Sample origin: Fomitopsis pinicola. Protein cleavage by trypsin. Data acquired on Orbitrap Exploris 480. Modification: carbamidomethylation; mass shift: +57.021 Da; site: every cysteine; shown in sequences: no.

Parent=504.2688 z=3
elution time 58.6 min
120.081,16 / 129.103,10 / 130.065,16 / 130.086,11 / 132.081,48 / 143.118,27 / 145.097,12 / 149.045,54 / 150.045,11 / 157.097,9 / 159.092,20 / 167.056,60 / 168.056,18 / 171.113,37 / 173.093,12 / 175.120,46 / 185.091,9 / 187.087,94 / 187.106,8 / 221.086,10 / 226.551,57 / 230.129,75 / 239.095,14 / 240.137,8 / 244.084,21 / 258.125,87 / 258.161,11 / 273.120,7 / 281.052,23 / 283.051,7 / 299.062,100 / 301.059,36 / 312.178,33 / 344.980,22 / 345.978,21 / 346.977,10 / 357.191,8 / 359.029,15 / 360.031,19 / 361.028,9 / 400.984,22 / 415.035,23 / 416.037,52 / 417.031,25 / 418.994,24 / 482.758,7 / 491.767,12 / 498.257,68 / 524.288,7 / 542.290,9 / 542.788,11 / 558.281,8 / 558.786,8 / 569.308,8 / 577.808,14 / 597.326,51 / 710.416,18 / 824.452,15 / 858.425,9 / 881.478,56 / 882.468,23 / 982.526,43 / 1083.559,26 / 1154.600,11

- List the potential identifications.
  AWVATTGNLVWHR
Conf.: 0.99
Alternatives: none found

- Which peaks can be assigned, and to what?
  159.092 is imm(W), 175.120 is y1, 230.129 is a2, 258.125 is b2, 273.120 is internal TGN, 312.178 is y2, 357.191 is b3, 482.758 is y8-H2O^2, 491.767 is y8^2, 498.257 is y3, 542.290 is y9^2, 542.788 is y9^2 iso1, 577.808 is y10^2, 597.326 is y4, 710.416 is y5, 824.452 is y6, 881.478 is y7, 982.526 is y8, 1083.559 is y9, 1154.600 is y10

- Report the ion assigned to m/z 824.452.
  Ion y6 is the peak at m/z 824.452: the last 6 residues (NLVWHR), charge 1+.